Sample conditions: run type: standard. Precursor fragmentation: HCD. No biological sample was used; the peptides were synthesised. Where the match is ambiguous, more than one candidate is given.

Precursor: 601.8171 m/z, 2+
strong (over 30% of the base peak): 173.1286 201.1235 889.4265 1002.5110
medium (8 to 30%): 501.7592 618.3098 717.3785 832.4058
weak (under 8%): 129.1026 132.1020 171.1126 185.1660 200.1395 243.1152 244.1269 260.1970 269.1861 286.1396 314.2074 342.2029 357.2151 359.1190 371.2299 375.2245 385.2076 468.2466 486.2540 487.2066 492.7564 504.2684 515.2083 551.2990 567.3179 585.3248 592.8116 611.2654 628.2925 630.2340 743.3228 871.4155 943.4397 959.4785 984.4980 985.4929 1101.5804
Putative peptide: TVLGDVNEDKL
ID confidence: almost certain
Close rivals: none close
Modifications: none | Intensity explained: 94% | Backbone bonds with an ion: 10 of 10 | Observed mass: 1201.620 Da | Stretches of unproven order: none
Fragment matches: 132.1020 y1 | 171.1126 int. LG | 173.1286 a2 | 201.1235 b2 | 260.1970 y2 | 286.1396 int. LGD | 314.2074 b3 | 357.2151 y3-H2O | 359.1190 int. NED | 371.2299 b4 | 375.2245 y3 | 385.2076 int. VLGD | 468.2466 b5-H2O | 486.2540 b5 | 492.7564 y9-H2O²⁺ | 501.7592 y9²⁺ | 504.2684 y4 | 551.2990 y10²⁺ | 567.3179 b6-H2O | 585.3248 b6 | 592.8116 parent-H2O²⁺ | 618.3098 y5 | 717.3785 y6 | 832.4058 y7 | 871.4155 y8-H2O | 889.4265 y8 | 943.4397 b9 | 984.4980 y9-H2O | 985.4929 y9-NH3 | 1002.5110 y9 | 1101.5804 y10